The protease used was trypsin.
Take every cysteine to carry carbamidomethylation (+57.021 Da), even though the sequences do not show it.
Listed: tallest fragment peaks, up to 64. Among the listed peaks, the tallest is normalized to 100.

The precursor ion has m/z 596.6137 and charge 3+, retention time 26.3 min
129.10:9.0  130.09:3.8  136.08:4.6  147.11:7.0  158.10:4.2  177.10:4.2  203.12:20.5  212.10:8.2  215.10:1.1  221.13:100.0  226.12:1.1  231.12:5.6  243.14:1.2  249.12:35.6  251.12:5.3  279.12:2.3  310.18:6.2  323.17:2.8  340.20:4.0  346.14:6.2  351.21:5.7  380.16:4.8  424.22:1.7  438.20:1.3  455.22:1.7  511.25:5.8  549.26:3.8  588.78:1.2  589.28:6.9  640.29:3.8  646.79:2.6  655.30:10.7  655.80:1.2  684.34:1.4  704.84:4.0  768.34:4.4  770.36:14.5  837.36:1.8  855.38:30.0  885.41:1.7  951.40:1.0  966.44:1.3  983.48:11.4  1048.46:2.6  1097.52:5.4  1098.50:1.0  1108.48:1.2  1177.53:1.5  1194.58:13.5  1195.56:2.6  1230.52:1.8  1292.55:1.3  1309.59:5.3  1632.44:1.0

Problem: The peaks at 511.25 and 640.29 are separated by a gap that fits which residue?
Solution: The gap comes to 129.04. The residue that fits is glutamate (E), residue mass 129.04.

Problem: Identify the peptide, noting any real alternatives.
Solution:
#1 TFMVDPNKSQESNYK, probability 0.99

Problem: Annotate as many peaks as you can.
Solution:
ion	m/z
y1-H2O	129.10
y1-NH3	130.09
imm(Y)	136.08
y1	147.11
int(MV-CO)	203.12
int(PN)	212.10
int(VD)	215.10
a2	221.13
int(MV)	231.12
int(NK)	243.14
b2	249.12
int(FM-CO)	251.12
int(FM)	279.12
y2	310.18
int(PNK)	340.20
int(MVD)	346.14
b3	380.16
y3	424.22
int(DPNK)	455.22
y4	511.25
y9++	549.26
y10-H2O++	588.78
y10-NH3++	589.28
y5	640.29
y11-NH3++	646.79
y11++	655.30
y12++	704.84
y6	768.34
y13++	770.36
y7-H2O	837.36
y7	855.38
y8	983.48
y9	1097.52
y10	1194.58

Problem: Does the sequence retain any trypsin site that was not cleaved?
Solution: Yes, 1; the enzyme did not cut after K8.